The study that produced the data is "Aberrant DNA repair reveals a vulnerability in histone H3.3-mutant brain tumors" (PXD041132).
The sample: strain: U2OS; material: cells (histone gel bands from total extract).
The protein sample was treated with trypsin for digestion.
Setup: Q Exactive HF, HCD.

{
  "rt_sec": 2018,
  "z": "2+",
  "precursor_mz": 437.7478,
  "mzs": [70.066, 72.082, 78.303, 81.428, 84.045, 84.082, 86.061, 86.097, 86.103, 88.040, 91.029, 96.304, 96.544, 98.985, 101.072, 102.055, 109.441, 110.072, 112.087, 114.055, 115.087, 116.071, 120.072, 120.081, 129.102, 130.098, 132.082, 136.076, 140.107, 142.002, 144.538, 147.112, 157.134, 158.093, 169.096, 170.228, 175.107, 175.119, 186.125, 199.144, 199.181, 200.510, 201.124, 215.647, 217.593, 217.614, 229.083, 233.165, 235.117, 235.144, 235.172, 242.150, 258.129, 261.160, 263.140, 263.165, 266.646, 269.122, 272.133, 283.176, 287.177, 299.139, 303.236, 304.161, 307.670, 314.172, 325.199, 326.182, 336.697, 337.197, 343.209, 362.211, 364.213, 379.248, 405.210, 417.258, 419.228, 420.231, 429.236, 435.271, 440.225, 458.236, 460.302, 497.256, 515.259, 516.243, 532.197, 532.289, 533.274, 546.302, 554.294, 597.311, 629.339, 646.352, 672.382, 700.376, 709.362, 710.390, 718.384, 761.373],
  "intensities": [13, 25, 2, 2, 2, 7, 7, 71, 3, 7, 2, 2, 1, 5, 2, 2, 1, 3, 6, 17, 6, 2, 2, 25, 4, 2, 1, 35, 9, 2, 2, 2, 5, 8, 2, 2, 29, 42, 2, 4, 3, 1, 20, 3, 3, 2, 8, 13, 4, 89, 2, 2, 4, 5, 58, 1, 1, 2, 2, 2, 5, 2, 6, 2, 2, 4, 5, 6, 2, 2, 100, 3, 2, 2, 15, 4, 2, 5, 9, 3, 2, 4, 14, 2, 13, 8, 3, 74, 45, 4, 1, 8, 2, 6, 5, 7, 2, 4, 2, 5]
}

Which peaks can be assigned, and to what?
175.119 = y_1, 343.209 = y_3, 458.236 = y_4, 307.670 = y_5(2+), 364.213 = y_6(2+), 261.160 = b_2, 417.258 = b_3, 532.289 = b_4, 266.646 = b_4(2+), 629.339 = b_5, 700.376 = b_6, 158.093 = y_1-NH3, 325.199 = y_3-H2O, 326.182 = y_3-NH3, 440.225 = y_4-H2O, 597.311 = y_5-NH3, 710.390 = y_6-NH3, 515.259 = b_4-NH3, 233.165 = a_2, 672.382 = a_6, 429.236 = parent-NH3(2+), 169.096 = int PA, 272.133 = int RD, 70.066 = P immonium, 86.097 = L/I immonium, 88.040 = D immonium, 112.087 = R-NH3 immonium, 120.081 = F immonium

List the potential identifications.
FLRDPAR (prob. 98%)